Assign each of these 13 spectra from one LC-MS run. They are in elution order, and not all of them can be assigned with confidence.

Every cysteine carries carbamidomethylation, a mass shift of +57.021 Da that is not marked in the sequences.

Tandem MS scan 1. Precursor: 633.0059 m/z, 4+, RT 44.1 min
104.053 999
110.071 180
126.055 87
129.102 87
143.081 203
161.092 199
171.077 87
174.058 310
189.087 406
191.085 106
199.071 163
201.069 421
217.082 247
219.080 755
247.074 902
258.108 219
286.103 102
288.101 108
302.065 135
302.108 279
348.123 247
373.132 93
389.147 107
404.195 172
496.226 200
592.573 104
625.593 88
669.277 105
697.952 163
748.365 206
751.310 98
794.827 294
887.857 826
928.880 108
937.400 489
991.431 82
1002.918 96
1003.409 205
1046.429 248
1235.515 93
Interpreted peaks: 404.195 [y3 +PCK]; 748.365 [y6 +GMR]; 991.431 [y8 +NE]; 496.226 [y8²⁺]; 1235.515 [y10 +ED]; 751.310 [y12²⁺ +HE]; 794.827 [y13²⁺ +S]; 887.857 [y15²⁺ +GE]; 937.400 [y16²⁺ +V]; 1002.918 [y17²⁺ +M]; 1046.429 [y18²⁺ +S]; 697.952 [y18³⁺]; 247.074 [b2 +MD]; 348.123 [b3 +T]; 129.102 [y1-H2O]; 928.880 [y16-NH3²⁺]; 219.080 [a2]; 161.092 [internal TS-CO]; 171.077 [internal TS-H2O]; 189.087 [internal TS]; 199.071 [internal DT-H2O]; 217.082 [internal DT]; 104.053 [imm. M]; 110.071 [imm. H]
Peptide candidates: {"MDTSSMVGESHEEDNEGMRPCK with an M+3 precursor": 0.99}
Elemental formula: C97H156N30O41S4 | Bonds covered: 12 of 21 | Order not fixed by the main ion series: M1-D2, G8-E9, H11-E12, E13-D14, N15-E16, G17-R19, P20-K22

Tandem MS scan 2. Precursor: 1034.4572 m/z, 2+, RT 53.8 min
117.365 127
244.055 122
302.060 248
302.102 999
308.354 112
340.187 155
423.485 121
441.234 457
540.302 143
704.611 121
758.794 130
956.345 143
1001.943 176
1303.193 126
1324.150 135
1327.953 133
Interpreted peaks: 956.345 [y8]; 441.234 [b4]; 540.302 [b5 +V]; 340.187 [internal PLE]
Peptide candidates: {"TPLEVNNDGGLSDDTM(ox)ESR with an M+2 precursor": 0.60}

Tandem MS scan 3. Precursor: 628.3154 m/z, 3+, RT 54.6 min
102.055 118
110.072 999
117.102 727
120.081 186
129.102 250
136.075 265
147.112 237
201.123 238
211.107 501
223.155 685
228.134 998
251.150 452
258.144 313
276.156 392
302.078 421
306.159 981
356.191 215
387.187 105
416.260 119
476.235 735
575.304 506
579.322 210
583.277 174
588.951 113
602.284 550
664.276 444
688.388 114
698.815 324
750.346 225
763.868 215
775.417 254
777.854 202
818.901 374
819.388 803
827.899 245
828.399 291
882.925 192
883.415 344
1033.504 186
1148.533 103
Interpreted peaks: 147.112 [y1 +K]; 276.156 [y2 +E]; 476.235 [y4 +AE]; 575.304 [y5 +V]; 688.388 [y6 +L]; 775.417 [y7 +S]; 1033.504 [y9 +EE]; 1148.533 [y10 +D]; 763.868 [y13²⁺ +LQH]; 827.899 [y14²⁺ +Q]; 228.134 [b2 +VQ]; 356.191 [b3 +Q]; 129.102 [y1-H2O]; 258.144 [y2-H2O]; 387.187 [y3-H2O]; 698.815 [y12-NH3²⁺]; 818.901 [y14-H2O²⁺]; 819.388 [y14-NH3²⁺]; 882.925 [y15-H2O²⁺]; 883.415 [y15-NH3²⁺]; 211.107 [b2-NH3]; 579.322 [b5-H2O]; 201.123 [internal SL]; 102.055 [imm. E]; 110.072 [imm. H]; 828.399 [y14²⁺ M+1]
Peptide candidates: {"VQQLQHDEESLVAEEK with an M+1 precursor": 0.99}
Elemental formula: C79H128N22O31 | Bonds covered: 10 of 15 | Order not fixed by the main ion series: V1-Q2, L4-H6, A13-E14

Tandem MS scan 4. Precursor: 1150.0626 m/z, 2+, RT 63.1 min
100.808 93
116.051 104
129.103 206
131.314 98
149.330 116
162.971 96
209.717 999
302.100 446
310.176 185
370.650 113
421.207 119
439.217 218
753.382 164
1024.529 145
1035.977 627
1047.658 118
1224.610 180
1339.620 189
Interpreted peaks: 310.176 [y2 +YK]; 439.217 [y3 +E]; 753.382 [y6 +TNV]; 1024.529 [y9 +GTI]; 1224.610 [y11 +EA]; 1035.977 [y18²⁺]; 129.103 [y1-H2O]; 421.207 [y3-H2O]
Peptide candidates: {"VKPEYQDVDEAGTITNVEYK with an M+1 precursor": 0.90}
Elemental formula: C101H156N24O37 | Bonds covered: 6 of 19 | Order not fixed by the main ion series: V1-K2, P3-D9, E10-A11, G12-I14, T15-V17, Y19-K20

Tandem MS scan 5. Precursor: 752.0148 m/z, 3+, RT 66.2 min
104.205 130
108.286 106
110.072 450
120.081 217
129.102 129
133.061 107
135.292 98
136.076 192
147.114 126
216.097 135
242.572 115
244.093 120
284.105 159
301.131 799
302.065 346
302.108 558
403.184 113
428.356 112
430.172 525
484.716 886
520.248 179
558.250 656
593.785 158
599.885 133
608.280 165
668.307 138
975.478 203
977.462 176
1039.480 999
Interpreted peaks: 147.114 [y1 +K]; 1039.480 [y9]; 520.248 [y9²⁺]; 301.131 [b2 +YH]; 430.172 [b3 +E]; 484.716 [b9²⁺]; 558.250 [b10²⁺ +F]; 129.102 [y1-H2O]; 975.478 [y9-CH4SO]; 110.072 [imm. H]; 120.081 [imm. F]; 136.076 [imm. Y]
Peptide candidates: {"YHEISGSGHFVPFVEGM(ox)TDK with an M+1 precursor": 0.90}
Elemental formula: C101H145N25O32S | Bonds covered: 6 of 19 | Order not fixed by the main ion series: Y1-H2, I4-H9, P12-D19

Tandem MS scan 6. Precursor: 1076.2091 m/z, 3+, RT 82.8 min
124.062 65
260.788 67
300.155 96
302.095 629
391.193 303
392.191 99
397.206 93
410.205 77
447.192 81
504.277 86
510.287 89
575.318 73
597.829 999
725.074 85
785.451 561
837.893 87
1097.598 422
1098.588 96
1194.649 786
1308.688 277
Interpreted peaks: 391.193 [y3 +SER]; 504.277 [y4 +I]; 575.318 [y5 +A]; 785.451 [y7 +PL]; 1097.598 [y10 +PSQ]; 1194.649 [y11 +P]; 597.829 [y11²⁺]; 1308.688 [y12 +N]; 300.155 [b3 +IGE]; 397.206 [b4 +P]; 510.287 [b5 +I]; 837.893 [b15²⁺]; 302.095 [internal DDA]; 410.205 [internal PPSQ]
Peptide candidates: {"IGEPISIKEDDAQYDLENPPSQPLAISER with an M+2 precursor": 0.90}
Elemental formula: C140H222N36O51 | Bonds covered: 11 of 28 | Order not fixed by the main ion series: I1-E3, S6-D15, L16-E17, P20-Q22, P23-L24, S27-R29

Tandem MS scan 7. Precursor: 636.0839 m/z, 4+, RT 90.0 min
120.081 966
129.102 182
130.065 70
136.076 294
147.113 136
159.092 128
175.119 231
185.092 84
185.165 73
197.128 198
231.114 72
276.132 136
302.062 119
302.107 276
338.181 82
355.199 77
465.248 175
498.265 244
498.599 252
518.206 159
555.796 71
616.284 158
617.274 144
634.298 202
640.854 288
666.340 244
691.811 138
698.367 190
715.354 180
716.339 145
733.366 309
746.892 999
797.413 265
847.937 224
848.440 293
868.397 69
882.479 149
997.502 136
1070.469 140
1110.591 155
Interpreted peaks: 175.119 [y1 +R]; 882.479 [y7]; 997.502 [y8 +D]; 1110.591 [y9 +L]; 555.796 [y9²⁺]; 640.854 [y11²⁺ +GI]; 698.367 [y12²⁺ +D]; 746.892 [y13²⁺ +P]; 498.265 [y13³⁺]; 797.413 [y14²⁺ +T]; 847.937 [y15²⁺ +T]; 634.298 [b5]; 733.366 [b6 +V]; 518.206 [b4-NH3]; 616.284 [b5-H2O]; 617.274 [b5-NH3]; 715.354 [b6-H2O]; 716.339 [b6-NH3]; 136.076 [imm. Y]; 159.092 [imm. W]; 498.599 [y13³⁺ M+1]; 848.440 [y15²⁺ M+1]
Peptide candidates: {"QWGYVVITTPDGILDHEEAIKR with an M+1 precursor": 0.99}
Elemental formula: C115H178N30O35 | Bonds covered: 11 of 21 | Order not fixed by the main ion series: Q1-V5, G12-I13, H16-K21

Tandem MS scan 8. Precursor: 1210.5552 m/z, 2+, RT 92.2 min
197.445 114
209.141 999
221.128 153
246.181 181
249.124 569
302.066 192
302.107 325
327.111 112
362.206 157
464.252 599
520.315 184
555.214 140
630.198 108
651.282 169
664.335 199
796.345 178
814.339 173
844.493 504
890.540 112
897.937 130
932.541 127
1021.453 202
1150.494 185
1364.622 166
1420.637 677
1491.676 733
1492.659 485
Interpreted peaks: 246.181 [y2 +VK]; 464.252 [y4 +SM]; 664.335 [y6 +AE]; 1021.453 [y9 +NNE]; 1150.494 [y10 +E]; 1420.637 [y13 +GNV]; 1491.676 [y14 +A]; 249.124 [b2 +TF]; 362.206 [b3 +I]; 651.282 [b5 +EC]; 814.339 [b6 +Y]; 796.345 [b6-H2O]; 221.128 [a2]
Peptide candidates: {"TFIECYIAGNVENNEAESMVK with an M+2 precursor": 0.99}
Elemental formula: C103H160N26O37S2 | Bonds covered: 11 of 20 | Order not fixed by the main ion series: T1-F2, E4-C5, G9-V11, N13-E15, A16-E17, S18-M19, V20-K21

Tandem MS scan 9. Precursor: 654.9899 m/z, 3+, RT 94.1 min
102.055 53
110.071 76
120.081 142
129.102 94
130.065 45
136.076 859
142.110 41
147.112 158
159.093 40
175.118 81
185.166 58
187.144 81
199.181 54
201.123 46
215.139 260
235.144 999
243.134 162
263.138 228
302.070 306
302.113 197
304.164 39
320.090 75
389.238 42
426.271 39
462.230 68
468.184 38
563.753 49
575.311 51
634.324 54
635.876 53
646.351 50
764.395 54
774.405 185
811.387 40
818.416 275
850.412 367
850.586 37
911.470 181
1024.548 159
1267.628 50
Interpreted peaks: 175.118 [y1 +R]; 304.164 [y2 +E]; 462.230 [y4 +AS]; 575.311 [y5 +L]; 646.351 [y6 +A]; 774.405 [y7 +Q]; 911.470 [y8 +H]; 1024.548 [y9 +L]; 634.324 [y11²⁺ +GW]; 764.395 [y13²⁺ +M(ox)L]; 850.412 [y15²⁺ +GD]; 263.138 [b2 +YV]; 818.416 [y15-CH4SO²⁺]; 235.144 [a2]; 320.090 [internal GDM(ox)]; 102.055 [imm. E]; 110.071 [imm. H]; 136.076 [imm. Y]; 159.093 [imm. W]
Peptide candidates: {"YVGDM(ox)LGWLHQALASER with an M+1 precursor": 0.95}
Elemental formula: C87H132N24O26S | Bonds covered: 11 of 16 | Order not fixed by the main ion series: Y1-V2, G3-D4, M5-L6, G7-W8, A14-S15

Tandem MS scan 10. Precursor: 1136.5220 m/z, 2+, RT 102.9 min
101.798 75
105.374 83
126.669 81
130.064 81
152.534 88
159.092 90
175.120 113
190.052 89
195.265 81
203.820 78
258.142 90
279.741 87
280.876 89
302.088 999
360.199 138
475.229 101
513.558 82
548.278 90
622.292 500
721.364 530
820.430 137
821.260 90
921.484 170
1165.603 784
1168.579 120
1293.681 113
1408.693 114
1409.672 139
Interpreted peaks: 175.120 [y1 +R]; 360.199 [y3 +NA]; 475.229 [y4 +D]; 622.292 [y5 +F]; 721.364 [y6 +V]; 820.430 [y7 +V]; 921.484 [y8 +T]; 1165.603 [y10 +PF]; 1293.681 [y11 +Q]; 1408.693 [y12 +D]; 159.092 [imm. W]
Peptide candidates: {"FGDWNNQDQPFTVVFDNAR with an M+2 precursor": 0.95}
Elemental formula: C102H140N28O32 | Bonds covered: 10 of 18 | Order not fixed by the main ion series: F1-Q7, P10-F11, N17-A18

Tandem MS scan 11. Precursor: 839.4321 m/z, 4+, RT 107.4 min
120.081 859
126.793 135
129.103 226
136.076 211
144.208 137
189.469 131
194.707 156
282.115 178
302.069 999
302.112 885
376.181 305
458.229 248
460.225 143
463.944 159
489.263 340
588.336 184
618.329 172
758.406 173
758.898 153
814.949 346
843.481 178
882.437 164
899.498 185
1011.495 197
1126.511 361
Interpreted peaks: 376.181 [y3 +NDK]; 489.263 [y4 +L]; 588.336 [y5 +V]; 882.437 [y7 +MY]; 1011.495 [y8 +E]; 1126.511 [y9 +D]; 618.329 [b5]; 758.406 [b13²⁺]; 814.949 [b14²⁺ +L]; 129.103 [y1-H2O]; 120.081 [b2-H2O²⁺]; 136.076 [imm. Y]
Peptide candidates: {"KQFDVVEKDDVVILPAFGAGVDEMYVLNDK with an M+1 precursor": 0.90}
Elemental formula: C152H237N35O48S | Bonds covered: 9 of 29 | Order not fixed by the main ion series: K1-V5, V6-I13, P15-V21, M24-Y25, N28-K30

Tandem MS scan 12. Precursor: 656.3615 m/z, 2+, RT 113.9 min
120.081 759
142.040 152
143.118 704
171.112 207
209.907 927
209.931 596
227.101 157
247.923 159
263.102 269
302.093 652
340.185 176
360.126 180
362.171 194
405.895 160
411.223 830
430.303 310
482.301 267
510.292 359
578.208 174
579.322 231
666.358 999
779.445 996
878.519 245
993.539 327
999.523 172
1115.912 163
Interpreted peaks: 579.322 [y5]; 666.358 [y6 +S]; 779.445 [y7 +I]; 878.519 [y8 +V]; 993.539 [y9 +D]; 171.112 [b2 +GI]; 143.118 [a2]; 263.102 [internal FD]; 362.171 [internal FDV]; 120.081 [imm. F]
Peptide candidates: {"GIFDVISGVTFR with an M+1 precursor": 0.99}
Elemental formula: C61H95N15O17 | Bonds covered: 6 of 11 | Order not fixed by the main ion series: G1-I2, G8-R12

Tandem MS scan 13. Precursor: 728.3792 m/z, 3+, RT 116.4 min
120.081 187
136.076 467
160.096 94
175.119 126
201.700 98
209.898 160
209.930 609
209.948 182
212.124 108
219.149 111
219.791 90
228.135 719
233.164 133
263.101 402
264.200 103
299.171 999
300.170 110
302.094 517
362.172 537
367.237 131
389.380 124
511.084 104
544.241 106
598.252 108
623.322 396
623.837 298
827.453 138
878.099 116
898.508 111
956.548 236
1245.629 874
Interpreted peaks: 175.119 [y1 +R]; 827.453 [y7]; 1245.629 [y11]; 623.322 [y11²⁺]; 228.135 [b2 +LN]; 299.171 [b3 +A]; 263.101 [internal DF]; 362.172 [internal DFV]; 120.081 [imm. F]; 136.076 [imm. Y]
Peptide candidates: {"LNALDFVYPSYATMLGHLR with an M+2 precursor": 0.90}
Elemental formula: C101H153N25O27S | Bonds covered: 5 of 18 | Order not fixed by the main ion series: L1-N2, L4-Y8, P9-A12, T13-L18

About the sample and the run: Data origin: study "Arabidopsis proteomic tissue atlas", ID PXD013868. Taxonomy: Arabidopsis thaliana. Atlas of the proteome and phosphoproteome of 30 tissues of Arabidopsis thaliana Col-0, with protein complex profiling by size-exclusion chromatography in leaf, flower and root, and a seed protein chase experiment with cycloheximide or MG132 over 8 to 24 h. Each sample was deeply fractionated offline, so runs are fractions of samples. The digest was prepared with trypsin. Precursors were fragmented using HCD; instrument: Q Exactive HF.